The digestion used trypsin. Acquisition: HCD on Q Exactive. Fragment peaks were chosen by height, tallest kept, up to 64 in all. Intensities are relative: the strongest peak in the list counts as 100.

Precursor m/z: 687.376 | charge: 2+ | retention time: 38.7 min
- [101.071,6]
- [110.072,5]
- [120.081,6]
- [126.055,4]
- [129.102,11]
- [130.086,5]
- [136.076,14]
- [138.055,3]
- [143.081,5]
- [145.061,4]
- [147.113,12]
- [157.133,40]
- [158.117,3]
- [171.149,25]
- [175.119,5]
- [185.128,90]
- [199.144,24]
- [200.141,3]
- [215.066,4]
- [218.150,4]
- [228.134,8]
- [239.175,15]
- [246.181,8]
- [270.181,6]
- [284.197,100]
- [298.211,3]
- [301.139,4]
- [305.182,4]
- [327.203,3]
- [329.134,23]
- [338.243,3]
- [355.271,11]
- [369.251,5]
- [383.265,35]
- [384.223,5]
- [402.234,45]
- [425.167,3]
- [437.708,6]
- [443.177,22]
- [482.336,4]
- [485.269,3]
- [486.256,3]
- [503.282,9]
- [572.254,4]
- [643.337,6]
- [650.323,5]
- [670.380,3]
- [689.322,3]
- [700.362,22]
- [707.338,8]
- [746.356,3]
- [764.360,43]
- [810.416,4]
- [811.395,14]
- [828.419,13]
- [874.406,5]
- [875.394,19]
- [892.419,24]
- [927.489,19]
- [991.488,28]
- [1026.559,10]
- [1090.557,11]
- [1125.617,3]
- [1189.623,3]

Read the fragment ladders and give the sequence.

Precursor: m/z 687.376; charge: 2+; neutral mass: 1372.737 Da.

Series: y; read from: C-terminus; start: water plus a proton (19.018):
y1 147.113: +128.095 = K
y2 218.150: +71.037 = A
y3 305.182: +87.032 = S
y4 402.234: +97.052 = P
y5 503.282: +101.048 = T
y6 650.323: +147.041 = M(+15.99)
y7 707.338: +57.015 = G
y8 764.360: +57.022 = G
y9 892.419: +128.059 = Q
y10 991.488: +99.069 = V
y11 1090.557: +99.069 = V
y12 1189.623: +99.066 = V
Delta (MH+ - last y): 184.12 = a mass that would fit A + L/I

The b-ion series, read from the N-terminus, with a start of 1.007 (one proton):
b2 185.128: +184.121 = a mass that would fit A + L/I
b3 284.197: +99.069 = V
b4 383.265: +99.068 = V
b5 482.336: +99.071 = V

What the steps support is [gap 184.121]VVVQGGM[+15.9949]TPSAK; they leave the rest open.

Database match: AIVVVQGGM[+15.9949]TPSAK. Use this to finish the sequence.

184.121 Da is AI, whose residues add up to 184.121.
Whole peptide: calculated 1372.738 Da, measured 1372.737.

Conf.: very strong, 99%
Explained peaks:
284.197,b3
185.128,b2
402.234,y4
764.360,y8
157.133,a2
383.265,b4
991.488,y10
171.149,internal VV-28
199.144,internal VV
892.419,y9
700.362,y8-64
875.394,y9-17
927.489,y10-64
828.419,y9-64
147.113,y1
1090.557,y11
355.271,a4
129.102,y1-18
1026.559,y11-64
503.282,y5
228.134,internal VQ
707.338,y7
643.337,y7-64
437.708,y9-18^2
101.071,imm. Q
130.086,y1-17
384.223,y4-18
650.323,y6
874.406,y9-18
218.150,y2
305.182,y3
482.336,b5
298.211,internal VVV
486.256,y5-17
746.356,y8-18
1189.623,y12
200.141,y2-18
689.322,y7-18
327.203,internal VVQ
485.269,y5-18